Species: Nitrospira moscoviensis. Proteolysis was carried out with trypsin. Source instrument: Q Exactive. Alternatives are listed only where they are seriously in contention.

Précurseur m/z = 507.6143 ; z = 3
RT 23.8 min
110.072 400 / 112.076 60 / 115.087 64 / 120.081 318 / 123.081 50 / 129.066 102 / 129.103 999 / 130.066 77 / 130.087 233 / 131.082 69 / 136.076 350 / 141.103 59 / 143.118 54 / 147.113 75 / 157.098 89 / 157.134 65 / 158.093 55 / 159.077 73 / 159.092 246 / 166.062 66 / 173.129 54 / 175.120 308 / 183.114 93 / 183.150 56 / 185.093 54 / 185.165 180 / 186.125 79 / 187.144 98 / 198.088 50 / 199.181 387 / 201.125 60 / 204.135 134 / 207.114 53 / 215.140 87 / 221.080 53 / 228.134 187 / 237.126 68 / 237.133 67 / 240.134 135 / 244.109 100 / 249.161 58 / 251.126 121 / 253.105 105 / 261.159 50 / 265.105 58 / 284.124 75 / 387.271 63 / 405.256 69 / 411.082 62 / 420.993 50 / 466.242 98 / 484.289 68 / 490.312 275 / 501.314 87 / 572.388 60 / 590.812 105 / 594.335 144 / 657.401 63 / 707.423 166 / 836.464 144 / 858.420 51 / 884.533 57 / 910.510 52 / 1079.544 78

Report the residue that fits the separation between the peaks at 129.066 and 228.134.
Subtraction gives 99.068, which matches the residue mass of valine (V) (99.068).

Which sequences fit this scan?
GAVLTGWELKQYR
Match confidence: 99%
Lower-ranked matches: none close

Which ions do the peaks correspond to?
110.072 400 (n/a) / 112.076 60 (n/a) / 115.087 64 (n/a) / 120.081 318 (n/a) / 123.081 50 (n/a) / 129.066 102 (b2) / 129.103 999 (n/a) / 130.066 77 (n/a) / 130.087 233 (n/a) / 131.082 69 (n/a) / 136.076 350 (immonium Y) / 141.103 59 (n/a) / 143.118 54 (n/a) / 147.113 75 (n/a) / 157.098 89 (n/a) / 157.134 65 (n/a) / 158.093 55 (y1-NH3) / 159.077 73 (n/a) / 159.092 246 (immonium W) / 166.062 66 (n/a) / 173.129 54 (n/a) / 175.120 308 (y1) / 183.114 93 (n/a) / 183.150 56 (n/a) / 185.093 54 (n/a) / 185.165 180 (n/a) / 186.125 79 (n/a) / 187.144 98 (n/a) / 198.088 50 (n/a) / 199.181 387 (n/a) / 201.125 60 (n/a) / 204.135 134 (n/a) / 207.114 53 (n/a) / 215.140 87 (n/a) / 221.080 53 (n/a) / 228.134 187 (b3) / 237.126 68 (n/a) / 237.133 67 (n/a) / 240.134 135 (n/a) / 244.109 100 (n/a) / 249.161 58 (n/a) / 251.126 121 (n/a) / 253.105 105 (n/a) / 261.159 50 (n/a) / 265.105 58 (n/a) / 284.124 75 (n/a) / 387.271 63 (n/a) / 405.256 69 (n/a) / 411.082 62 (n/a) / 420.993 50 (n/a) / 466.242 98 (y3) / 484.289 68 (n/a) / 490.312 275 (n/a) / 501.314 87 (n/a) / 572.388 60 (n/a) / 590.812 105 (y9++) / 594.335 144 (y4) / 657.401 63 (n/a) / 707.423 166 (y5) / 836.464 144 (y6) / 858.420 51 (n/a) / 884.533 57 (n/a) / 910.510 52 (n/a) / 1079.544 78 (n/a)

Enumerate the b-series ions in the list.
b2 and b3.